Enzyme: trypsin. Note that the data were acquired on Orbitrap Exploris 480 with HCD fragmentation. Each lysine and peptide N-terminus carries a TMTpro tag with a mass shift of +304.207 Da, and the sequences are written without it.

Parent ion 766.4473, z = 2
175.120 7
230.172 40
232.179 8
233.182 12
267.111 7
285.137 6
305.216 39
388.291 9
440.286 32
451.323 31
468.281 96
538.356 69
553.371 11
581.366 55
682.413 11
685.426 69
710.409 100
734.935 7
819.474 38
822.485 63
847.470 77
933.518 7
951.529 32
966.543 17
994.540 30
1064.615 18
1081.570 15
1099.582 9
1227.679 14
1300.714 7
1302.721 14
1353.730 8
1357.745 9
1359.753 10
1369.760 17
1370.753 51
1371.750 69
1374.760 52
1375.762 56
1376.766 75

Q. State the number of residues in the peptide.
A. It has 7 residues.

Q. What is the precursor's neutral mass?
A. 1530.880 Da, which is the difference m/z − 1.00728 multiplied by 2.

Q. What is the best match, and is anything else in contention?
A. {"YIEHFSK": "99%"}

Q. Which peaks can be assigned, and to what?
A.
mz,ion
267.111,int(EH)
285.137,int(HF)
305.216,cleaved tag
440.286,a1
451.323,y1
468.281,b1
538.356,y2
553.371,a2
581.366,b2
682.413,a3
685.426,y3
710.409,b3
819.474,a4
822.485,y4
847.470,b4
933.518,y5-H2O
951.529,y5
966.543,a5
994.540,b5
1064.615,y6
1081.570,b6

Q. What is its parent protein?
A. [Pyruvate dehydrogenase (acetyl-transferring)] kinase isozyme 2, mitochondrial (Pdk2, Q9JK42), residues 19 to 25.

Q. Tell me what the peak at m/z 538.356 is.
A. The peak at m/z 538.356 is y2: the last 2 residues (SK), charge 1+.

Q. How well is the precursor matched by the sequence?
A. Against the calculated m/z of 766.4419, the error is +7.1 ppm.

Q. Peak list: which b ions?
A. b1, b2, b3, b4, b5 and b6.